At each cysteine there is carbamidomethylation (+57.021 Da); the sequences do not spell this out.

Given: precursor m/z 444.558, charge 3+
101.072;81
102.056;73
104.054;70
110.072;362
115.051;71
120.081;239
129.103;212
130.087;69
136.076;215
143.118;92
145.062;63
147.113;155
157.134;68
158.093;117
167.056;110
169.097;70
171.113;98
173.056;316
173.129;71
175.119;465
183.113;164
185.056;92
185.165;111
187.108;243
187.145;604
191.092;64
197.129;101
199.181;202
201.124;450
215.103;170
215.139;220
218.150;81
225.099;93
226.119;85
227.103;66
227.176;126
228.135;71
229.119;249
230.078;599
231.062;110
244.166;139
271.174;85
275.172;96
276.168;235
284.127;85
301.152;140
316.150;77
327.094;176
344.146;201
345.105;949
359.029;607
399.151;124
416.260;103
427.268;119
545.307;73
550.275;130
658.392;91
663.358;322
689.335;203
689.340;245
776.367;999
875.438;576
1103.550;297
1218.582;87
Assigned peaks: y_1 +R at 175.12, y_2 +T at 276.17, y_5 +HFE at 689.34, y_6 +S at 776.37, y_7 +V at 875.44, y_9 +DI at 1103.55, y_10 +D at 1218.58, b_2 +ID at 229.12, b_3 +D at 344.15, y_1-NH3 at 158.09, a_2 at 201.12, a_3 at 316.15, Imm-E at 102.06, Imm-H at 110.07, Imm-F at 120.08
ID: IDDIVSHFETR [99%]
Formula: C58H90N16O20 | Explained intensity: 35% | Backbone bonds with an ion: 8 of 10 | From protein: CobQ/CobB/MinD/ParA nucleotide binding domain protein (SRIMR7_10690, A0ABY3YXA1) | Position in protein: 827-837 | Organism: Streptomyces rimosus | Order not shown by the fragments: H7-E9

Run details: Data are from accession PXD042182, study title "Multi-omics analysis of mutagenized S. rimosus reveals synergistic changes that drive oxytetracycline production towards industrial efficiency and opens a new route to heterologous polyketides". This sample is of Streptomyces rimosus subsp. rimosus origin. The sample was digested using trypsin. Recorded on Q Exactive HF. Fragment m/z values are singly charged equivalents where a charge could be assigned, and as recorded otherwise.